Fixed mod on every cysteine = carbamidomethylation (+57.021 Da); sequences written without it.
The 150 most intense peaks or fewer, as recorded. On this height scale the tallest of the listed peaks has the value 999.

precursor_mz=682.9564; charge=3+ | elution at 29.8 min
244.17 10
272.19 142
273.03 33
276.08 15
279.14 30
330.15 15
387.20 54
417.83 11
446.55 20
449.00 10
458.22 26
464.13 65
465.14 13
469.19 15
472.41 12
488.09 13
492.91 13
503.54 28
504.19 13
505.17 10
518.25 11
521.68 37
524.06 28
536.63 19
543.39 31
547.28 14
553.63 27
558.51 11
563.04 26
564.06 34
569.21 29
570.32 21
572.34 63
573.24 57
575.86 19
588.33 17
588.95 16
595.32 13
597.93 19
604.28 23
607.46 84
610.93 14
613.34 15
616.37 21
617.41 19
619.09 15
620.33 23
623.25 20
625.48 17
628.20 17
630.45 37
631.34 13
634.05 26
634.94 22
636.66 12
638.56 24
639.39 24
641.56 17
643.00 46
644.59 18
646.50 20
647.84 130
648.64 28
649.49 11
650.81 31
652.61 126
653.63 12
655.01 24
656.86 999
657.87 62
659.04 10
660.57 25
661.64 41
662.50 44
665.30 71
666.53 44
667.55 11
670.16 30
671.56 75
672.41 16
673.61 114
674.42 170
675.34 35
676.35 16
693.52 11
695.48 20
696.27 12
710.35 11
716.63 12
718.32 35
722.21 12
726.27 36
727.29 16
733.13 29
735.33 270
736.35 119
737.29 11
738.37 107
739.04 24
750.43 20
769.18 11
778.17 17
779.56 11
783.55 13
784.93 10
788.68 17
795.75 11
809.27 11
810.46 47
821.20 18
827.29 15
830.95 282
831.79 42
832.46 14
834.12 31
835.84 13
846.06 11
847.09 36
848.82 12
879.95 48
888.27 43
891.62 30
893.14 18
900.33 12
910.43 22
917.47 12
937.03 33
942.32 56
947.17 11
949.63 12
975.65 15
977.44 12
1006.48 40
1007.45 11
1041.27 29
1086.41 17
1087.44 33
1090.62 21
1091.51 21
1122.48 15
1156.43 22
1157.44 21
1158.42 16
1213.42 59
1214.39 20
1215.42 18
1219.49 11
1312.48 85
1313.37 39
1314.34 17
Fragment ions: {"272.19": "y2", "387.20": "y3", "458.22": "y4", "572.34": "y5", "735.33": "y6", "1006.48": "y9", "726.27": "b5", "942.32": "b7", "1156.43": "b9", "1213.42": "b10", "607.46": "b10++", "1312.48": "b11", "656.86": "b11++", "738.37": "b12++", "830.95": "b14++", "718.32": "y6-NH3", "647.84": "b11-H2O++", "652.61": "y12-H2O++ or y12-NH3++", "727.29": "b5 13C", "736.35": "y6 13C", "1007.45": "y9 13C", "1214.39": "b10 13C", "1313.37": "b11 13C"}
Peptide matches:
- CCEIYTDVDGVYNADPR (0.99)
Molecular formula: C85H127N23O32S2
Theoretical neutral mass: 2045.8459 Da
Share of listed intensity explained: 48%
Bonds covered: 10 of 16
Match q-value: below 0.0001
Residues whose order the peaks leave open: C1-Y5, T6-D7, P16-R17

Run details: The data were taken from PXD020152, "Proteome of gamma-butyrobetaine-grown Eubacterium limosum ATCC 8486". Derived from Eubacterium limosum. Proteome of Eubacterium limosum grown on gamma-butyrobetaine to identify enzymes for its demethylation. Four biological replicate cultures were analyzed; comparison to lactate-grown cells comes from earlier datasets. Protein cleavage by trypsin. The mass spectrometer was Orbitrap Fusion. Fragment tolerance: 0.5 m/z.